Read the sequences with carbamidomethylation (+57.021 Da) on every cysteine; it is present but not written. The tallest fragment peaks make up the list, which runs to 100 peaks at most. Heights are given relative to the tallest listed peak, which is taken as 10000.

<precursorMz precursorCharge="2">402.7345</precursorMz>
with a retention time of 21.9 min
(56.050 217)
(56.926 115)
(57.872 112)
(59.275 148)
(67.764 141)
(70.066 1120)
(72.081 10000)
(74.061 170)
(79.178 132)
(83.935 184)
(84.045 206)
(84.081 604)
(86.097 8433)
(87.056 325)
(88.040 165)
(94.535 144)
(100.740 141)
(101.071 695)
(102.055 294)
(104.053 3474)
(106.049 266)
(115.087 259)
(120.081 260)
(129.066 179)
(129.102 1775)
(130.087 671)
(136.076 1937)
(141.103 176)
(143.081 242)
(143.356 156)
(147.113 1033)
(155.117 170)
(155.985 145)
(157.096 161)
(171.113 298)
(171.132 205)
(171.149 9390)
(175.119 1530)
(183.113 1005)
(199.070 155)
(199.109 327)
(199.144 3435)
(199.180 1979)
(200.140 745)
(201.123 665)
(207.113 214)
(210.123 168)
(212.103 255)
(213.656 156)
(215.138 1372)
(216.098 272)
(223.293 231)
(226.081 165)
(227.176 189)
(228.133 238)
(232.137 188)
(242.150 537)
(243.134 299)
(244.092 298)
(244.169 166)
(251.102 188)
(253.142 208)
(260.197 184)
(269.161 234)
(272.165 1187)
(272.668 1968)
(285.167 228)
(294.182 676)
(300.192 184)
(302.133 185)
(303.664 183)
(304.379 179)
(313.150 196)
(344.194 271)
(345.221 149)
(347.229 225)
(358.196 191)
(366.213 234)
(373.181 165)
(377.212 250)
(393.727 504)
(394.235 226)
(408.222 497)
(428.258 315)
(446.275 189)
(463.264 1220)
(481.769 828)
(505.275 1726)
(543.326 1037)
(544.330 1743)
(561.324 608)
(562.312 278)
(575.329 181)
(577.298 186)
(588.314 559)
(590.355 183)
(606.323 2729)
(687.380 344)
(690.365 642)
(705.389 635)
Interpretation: VVTPNFK
Conf.: high
Mods: none | Molecular formula: C38H61N9O10 | Calculated monoisotopic mass: 803.4541 Da | Precursor mass error: +0.4 ppm | Explained intensity: 50% | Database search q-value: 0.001 | Protein: Phosphoribosylformylglycinamidine synthase (PSYICH_LOCUS4758, A0A9P0CKA6) | Position in protein: 550-556 | Protein's organism: Psylliodes chrysocephalus | Observed mass: 803.454 Da | Order taken from the database: none
What each peak is: 147.113 = y1, 294.182 = y2, 408.222 = y3, 505.275 = y4, 253.142 = y4^2+, 606.323 = y5, 303.664 = y5^2+, 705.389 = y6, 199.144 = b2, 300.192 = b3, 129.102 = y1-H2O, 130.087 = y1-NH3, 588.314 = y5-H2O, 687.380 = y6-H2O, 344.194 = y6-H2O^2+, 171.149 = a2, 393.727 = precursor-H2O^2+, 171.113 = int TP-CO, 183.113 = int VT-H2O, 199.109 = int TP, 201.123 = int VT, 212.103 = int PN, 313.150 = int TPN, 70.066 = imm(P), 72.081 = imm(V), 74.061 = imm(T), 84.081 = imm(K-NH3), 87.056 = imm(N), 120.081 = imm(F)

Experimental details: Sample species: Psylliodes chrysocephalus. Experimental condition: material: whole body, adult females (pool of 4). Digestion was done with trypsin. For these measurements the instrument was Q Exactive and fragmentation was done by HCD.